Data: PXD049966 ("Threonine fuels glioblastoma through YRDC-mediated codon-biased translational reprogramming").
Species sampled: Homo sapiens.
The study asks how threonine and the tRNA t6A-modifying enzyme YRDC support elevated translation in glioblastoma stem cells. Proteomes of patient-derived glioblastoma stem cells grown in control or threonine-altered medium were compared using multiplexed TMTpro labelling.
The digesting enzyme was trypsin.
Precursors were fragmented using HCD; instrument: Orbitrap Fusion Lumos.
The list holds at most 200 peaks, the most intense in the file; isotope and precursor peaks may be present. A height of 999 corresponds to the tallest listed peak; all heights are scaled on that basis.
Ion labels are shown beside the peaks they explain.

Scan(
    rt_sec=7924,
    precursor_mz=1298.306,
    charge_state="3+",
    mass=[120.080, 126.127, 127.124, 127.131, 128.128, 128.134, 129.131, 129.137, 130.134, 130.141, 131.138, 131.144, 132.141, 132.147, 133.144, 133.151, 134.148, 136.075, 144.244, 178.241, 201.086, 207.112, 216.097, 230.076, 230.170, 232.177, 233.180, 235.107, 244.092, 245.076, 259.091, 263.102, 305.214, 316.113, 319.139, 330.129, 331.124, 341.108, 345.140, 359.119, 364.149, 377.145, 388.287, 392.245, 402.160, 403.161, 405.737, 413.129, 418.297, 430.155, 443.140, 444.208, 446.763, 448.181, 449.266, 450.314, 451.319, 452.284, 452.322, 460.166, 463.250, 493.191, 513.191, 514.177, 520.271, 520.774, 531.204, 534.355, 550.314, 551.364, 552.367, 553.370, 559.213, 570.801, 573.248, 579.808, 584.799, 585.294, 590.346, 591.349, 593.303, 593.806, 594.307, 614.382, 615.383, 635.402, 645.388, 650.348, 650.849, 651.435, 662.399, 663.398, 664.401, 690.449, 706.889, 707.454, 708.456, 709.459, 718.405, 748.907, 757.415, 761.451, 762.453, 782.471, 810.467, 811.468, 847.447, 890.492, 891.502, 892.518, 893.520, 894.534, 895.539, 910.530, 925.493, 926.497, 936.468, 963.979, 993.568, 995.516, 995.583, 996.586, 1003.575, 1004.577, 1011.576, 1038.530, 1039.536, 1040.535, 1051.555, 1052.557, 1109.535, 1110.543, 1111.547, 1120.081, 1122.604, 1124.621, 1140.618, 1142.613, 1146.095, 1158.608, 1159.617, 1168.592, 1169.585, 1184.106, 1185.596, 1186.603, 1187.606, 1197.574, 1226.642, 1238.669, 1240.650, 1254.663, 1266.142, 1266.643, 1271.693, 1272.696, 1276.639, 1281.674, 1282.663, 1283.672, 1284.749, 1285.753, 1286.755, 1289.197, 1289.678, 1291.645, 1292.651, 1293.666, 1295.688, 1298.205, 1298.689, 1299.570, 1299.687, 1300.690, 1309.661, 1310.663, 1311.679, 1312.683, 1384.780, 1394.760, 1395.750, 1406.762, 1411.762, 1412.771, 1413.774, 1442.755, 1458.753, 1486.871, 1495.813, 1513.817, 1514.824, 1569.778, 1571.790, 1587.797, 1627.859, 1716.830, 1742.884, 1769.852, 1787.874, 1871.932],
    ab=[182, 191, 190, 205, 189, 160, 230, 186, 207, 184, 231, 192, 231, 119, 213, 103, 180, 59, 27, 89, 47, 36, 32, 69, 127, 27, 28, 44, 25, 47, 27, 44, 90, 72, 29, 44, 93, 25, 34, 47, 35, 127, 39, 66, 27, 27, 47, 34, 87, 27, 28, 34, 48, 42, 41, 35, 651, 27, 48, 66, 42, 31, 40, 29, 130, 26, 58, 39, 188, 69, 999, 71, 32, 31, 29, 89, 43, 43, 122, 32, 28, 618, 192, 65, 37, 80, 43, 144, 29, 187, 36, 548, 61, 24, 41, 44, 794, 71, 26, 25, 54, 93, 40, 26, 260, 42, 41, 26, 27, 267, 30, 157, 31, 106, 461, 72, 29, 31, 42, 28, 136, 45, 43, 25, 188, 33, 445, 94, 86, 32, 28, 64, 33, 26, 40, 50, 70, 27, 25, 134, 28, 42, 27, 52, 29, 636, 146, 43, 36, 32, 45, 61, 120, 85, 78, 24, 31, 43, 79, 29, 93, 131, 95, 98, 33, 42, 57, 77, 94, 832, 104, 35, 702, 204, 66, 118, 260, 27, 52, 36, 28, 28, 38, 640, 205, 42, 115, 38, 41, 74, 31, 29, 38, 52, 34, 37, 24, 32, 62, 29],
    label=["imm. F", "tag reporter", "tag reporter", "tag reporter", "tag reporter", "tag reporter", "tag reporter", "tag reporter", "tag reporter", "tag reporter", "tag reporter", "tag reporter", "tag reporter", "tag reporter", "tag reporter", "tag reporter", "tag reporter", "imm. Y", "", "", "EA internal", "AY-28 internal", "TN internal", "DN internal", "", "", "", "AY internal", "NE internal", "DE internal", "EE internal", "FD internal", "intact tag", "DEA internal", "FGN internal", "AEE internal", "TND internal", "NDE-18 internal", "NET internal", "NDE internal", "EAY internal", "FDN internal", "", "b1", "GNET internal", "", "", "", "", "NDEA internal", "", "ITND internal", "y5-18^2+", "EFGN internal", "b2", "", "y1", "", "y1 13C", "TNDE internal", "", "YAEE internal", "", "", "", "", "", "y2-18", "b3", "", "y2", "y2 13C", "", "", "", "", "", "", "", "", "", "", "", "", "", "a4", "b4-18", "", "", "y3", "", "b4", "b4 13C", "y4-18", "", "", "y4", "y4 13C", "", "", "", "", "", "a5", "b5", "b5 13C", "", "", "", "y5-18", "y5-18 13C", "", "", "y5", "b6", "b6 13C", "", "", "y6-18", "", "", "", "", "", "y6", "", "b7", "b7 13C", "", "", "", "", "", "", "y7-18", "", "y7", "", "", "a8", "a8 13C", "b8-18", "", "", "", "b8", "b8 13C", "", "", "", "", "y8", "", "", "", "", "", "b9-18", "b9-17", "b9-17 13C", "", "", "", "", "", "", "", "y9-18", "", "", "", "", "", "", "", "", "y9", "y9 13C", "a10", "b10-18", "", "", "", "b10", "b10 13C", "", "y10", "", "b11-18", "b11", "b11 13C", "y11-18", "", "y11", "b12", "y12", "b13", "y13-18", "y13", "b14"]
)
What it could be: {"[TMTpro]-SGTIFDNFLITNDEAYAEEFGNETW[Oxidation]GVTK[TMTpro]": "70%"}